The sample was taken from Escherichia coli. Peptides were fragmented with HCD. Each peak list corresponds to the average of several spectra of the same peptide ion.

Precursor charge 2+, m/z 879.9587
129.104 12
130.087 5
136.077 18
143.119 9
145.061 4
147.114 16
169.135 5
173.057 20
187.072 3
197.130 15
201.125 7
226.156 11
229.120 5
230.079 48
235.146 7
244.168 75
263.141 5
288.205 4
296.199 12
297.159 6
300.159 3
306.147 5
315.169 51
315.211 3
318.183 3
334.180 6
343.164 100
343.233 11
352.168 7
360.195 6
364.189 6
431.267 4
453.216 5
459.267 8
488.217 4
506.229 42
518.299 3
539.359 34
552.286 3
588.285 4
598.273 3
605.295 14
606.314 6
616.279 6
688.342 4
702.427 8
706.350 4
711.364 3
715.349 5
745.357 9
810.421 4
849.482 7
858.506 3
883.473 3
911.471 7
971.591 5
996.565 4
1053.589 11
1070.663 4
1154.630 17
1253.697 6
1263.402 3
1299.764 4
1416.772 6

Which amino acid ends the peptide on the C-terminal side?
Lysine, written K.

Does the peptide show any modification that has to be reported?
Yes. What should be reported: carbamylation on the N-terminus.

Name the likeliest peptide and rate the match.
1) (carb)-EGIYVTGFFYPVVPK, confident

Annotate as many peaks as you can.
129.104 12 y1-H2O
130.087 5 y1-NH3
136.077 18 Y immonium
143.119 9 ?
145.061 4 a1
147.114 16 y1
169.135 5 internal PV-CO
173.057 20 b1
187.072 3 ?
197.130 15 internal PV
201.125 7 internal VT
226.156 11 y2-H2O
229.120 5 ?
230.079 48 b2
235.146 7 internal YV-CO
244.168 75 y2
263.141 5 internal YV
288.205 4 ?
296.199 12 internal PVV
297.159 6 ?
300.159 3 ?
306.147 5 internal TGF
315.169 51 a3
315.211 3 ?
318.183 3 ?
334.180 6 internal GIY
343.164 100 b3
343.233 11 y3
352.168 7 internal GFF
360.195 6 internal YPV
364.189 6 internal YVT
431.267 4 ?
453.216 5 internal TGFF
459.267 8 internal YPVV
488.217 4 b4-H2O
506.229 42 b4
518.299 3 ?
539.359 34 y5
552.286 3 ?
588.285 4 ?
598.273 3 ?
605.295 14 b5
606.314 6 ?
616.279 6 ?
688.342 4 b6-H2O
702.427 8 y6
706.350 4 b6
711.364 3 ?
715.349 5 ?
745.357 9 b7-H2O
810.421 4 ?
849.482 7 y7
858.506 3 ?
883.473 3 ?
911.471 7 ?
971.591 5 ?
996.565 4 y8
1053.589 11 y9
1070.663 4 ?
1154.630 17 y10
1253.697 6 y11
1263.402 3 ?
1299.764 4 ?
1416.772 6 y12

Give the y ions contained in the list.
y1, y2, y3, y5, y6, y7, y8, y9, y10, y11 and y12.

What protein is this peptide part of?
2-amino-3-ketobutyrate coenzyme A ligase (kbl, P0AB77), residues 348 to 362.